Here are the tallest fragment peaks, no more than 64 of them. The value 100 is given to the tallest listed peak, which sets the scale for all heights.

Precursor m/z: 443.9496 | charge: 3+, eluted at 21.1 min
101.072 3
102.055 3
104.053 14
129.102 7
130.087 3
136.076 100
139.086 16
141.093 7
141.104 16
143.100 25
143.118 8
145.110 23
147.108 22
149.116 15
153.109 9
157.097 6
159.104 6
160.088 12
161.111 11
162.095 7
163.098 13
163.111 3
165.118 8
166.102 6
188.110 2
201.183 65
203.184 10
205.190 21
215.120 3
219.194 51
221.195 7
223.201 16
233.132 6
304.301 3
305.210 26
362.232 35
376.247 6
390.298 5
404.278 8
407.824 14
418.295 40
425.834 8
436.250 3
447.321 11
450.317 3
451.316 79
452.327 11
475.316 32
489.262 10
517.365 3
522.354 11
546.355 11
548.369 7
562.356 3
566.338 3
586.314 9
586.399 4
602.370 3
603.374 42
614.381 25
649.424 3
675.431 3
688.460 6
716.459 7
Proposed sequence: [iTRAQ8plex]-GIAGLYK[iTRAQ8plex] [near certain]
Bonds covered: 6 of 6
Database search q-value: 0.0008
Protein: Mitochondrial glutamate carrier 1 (A0A3Q1FAF4)
Order not shown by the fragments: none
Labelled peaks: 136.076 is immonium Y, 305.210 is whole tag, 362.232 is b1, 447.321 is a2, 451.316 is y1, 475.316 is b2, 546.355 is b3, 603.374 is b4, 614.381 is y2, 688.460 is a5, 716.459 is b5

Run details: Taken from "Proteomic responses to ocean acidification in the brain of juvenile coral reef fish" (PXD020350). Organism of origin: Acanthochromis polyacanthus. The digesting enzyme was trypsin. Instrument: Q Exactive HF.